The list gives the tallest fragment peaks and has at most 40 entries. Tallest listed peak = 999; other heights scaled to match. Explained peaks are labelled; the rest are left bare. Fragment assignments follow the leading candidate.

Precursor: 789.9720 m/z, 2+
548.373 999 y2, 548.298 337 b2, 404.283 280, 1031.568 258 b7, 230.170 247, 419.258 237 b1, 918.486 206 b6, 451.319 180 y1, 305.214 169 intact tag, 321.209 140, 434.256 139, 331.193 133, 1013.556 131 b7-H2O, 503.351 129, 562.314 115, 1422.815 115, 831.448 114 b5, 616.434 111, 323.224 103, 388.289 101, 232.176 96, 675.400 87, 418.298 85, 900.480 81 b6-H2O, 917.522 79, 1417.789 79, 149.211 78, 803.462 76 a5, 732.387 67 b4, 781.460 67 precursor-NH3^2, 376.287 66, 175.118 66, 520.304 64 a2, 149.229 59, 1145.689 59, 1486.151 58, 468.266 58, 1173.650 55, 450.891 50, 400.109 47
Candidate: [+304.2071]-NEPSVSIPK[+304.2071] [secure, 99%]
Modifications: a TMTpro tag on the N-terminus and a TMTpro tag on K9
Monoisotopic mass: 1577.9274 Da
Precursor mass error: +1.3 ppm
Bond coverage: 7 of 8
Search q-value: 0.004
Protein: Protein PRRC2C (Prrc2c, Q3TLH4)
Protein's organism: Mus musculus
Measured neutral mass: 1577.929 Da
Residues whose order the peaks leave open: P3-S4

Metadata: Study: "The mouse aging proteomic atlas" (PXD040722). Sample origin: Mus musculus. Protease: trypsin. Instrument for these spectra: Orbitrap Fusion Lumos.